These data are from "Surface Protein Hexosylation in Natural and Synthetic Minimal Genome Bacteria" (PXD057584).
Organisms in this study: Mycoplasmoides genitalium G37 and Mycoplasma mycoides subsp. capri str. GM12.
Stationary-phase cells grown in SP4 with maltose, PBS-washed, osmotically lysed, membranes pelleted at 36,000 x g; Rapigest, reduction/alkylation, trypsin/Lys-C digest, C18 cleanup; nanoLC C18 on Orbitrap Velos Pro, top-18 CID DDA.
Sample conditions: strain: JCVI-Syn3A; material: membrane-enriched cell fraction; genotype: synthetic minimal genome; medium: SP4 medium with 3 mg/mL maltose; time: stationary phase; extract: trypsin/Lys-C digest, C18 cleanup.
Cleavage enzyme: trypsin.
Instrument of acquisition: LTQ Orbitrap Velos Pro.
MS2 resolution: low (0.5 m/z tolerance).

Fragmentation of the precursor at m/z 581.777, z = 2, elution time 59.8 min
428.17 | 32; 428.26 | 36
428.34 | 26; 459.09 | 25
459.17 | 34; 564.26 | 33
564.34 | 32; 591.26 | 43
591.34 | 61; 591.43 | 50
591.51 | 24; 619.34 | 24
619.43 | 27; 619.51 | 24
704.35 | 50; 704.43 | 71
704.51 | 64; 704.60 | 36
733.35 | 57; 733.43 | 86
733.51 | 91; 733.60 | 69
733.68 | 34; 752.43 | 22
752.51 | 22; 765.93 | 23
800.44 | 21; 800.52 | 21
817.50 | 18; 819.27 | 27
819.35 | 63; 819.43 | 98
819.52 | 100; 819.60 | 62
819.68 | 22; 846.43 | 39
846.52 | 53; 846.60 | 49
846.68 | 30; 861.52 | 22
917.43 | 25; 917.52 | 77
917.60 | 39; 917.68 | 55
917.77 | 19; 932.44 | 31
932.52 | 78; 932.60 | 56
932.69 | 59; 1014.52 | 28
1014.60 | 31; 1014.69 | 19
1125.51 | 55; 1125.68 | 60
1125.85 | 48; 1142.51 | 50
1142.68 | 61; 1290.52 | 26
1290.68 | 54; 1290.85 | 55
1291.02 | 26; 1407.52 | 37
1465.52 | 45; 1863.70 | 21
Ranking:
- DDLDIDLESK	80%
- anything else	20%
Neutral mass: 1161.539 Da
Fragment annotation: b4 (459.17) | y5 (591.34) | y6 (704.43) | b7 (800.44) | y7 (819.52) | y8 (932.52)